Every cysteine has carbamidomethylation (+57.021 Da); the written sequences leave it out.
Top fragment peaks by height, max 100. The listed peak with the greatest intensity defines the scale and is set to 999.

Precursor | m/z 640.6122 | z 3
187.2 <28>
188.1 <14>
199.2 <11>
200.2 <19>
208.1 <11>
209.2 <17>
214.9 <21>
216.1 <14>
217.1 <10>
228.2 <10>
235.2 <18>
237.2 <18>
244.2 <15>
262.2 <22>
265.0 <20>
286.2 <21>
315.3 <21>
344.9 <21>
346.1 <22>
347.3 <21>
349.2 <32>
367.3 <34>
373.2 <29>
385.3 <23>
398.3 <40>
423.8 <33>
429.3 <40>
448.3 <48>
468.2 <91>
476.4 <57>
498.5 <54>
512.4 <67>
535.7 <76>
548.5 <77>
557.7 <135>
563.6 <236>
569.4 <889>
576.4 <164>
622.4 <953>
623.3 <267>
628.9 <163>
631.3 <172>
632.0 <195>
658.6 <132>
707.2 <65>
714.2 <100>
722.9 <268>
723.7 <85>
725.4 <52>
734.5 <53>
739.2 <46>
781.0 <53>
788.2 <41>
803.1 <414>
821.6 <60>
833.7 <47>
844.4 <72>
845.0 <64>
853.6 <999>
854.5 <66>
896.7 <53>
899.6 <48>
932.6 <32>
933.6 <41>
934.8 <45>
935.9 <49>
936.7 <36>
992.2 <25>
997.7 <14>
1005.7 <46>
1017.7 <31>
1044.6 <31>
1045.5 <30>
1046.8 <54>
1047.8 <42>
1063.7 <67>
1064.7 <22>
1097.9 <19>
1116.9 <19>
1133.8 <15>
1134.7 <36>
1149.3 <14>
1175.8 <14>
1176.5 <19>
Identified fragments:
658.6	y13++
722.9	y14++
803.1	y15++
853.6	y16++
569.4	y16+++
187.2	a2
714.2	y14-H2O++ or y14-NH3++
Plausible peptides:
1) DVTCETCHGDGAKPGTSK (0.90)
Molecular formula: C75H122N24O31S2
Backbone bonds with an ion: 4 of 17
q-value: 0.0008
Protein match: Chaperone protein DnaJ (dnaJ, A6QHC2)
Taxon: Staphylococcus aureus
Observed mass: 1918.815 Da

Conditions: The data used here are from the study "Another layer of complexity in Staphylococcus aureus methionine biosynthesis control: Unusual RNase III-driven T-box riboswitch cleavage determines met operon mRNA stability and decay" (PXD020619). The sample was prepared from Staphylococcus aureus subsp. aureus str. Newman. Protease used: trypsin. Fragment m/z values are accurate only to about 0.5.